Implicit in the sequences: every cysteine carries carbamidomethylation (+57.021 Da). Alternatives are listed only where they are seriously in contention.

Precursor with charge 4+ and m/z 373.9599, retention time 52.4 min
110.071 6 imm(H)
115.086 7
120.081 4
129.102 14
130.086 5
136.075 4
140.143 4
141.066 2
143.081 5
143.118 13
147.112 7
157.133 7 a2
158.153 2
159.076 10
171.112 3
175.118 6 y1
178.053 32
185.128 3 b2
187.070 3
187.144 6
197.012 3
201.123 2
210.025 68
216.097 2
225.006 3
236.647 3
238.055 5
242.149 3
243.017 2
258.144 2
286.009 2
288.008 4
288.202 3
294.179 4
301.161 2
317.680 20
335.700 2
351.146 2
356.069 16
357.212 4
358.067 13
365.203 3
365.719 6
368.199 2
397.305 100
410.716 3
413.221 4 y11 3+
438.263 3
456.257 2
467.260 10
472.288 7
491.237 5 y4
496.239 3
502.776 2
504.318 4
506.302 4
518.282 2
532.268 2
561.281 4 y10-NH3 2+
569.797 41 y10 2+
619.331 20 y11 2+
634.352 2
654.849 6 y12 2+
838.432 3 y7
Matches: {"IAAVGSRPIHCGVR": "fairly high, 90%"}
Modified residues: only the fixed ones
Calculated monoisotopic mass: 1491.8093 Da
Precursor error: +0.8 ppm
Share of listed intensity explained: 19%
Bonds covered: 6 of 13
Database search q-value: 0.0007
From protein: Keratin, type II cuticular Hb4 (KRT84, Q9NSB2)
Organism: Homo sapiens
Observed mass: 1491.810 Da

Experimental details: Species in the dataset: Homo sapiens and Mus musculus. Enzyme used for proteolysis: trypsin. Mass spectrometer used: Q Exactive.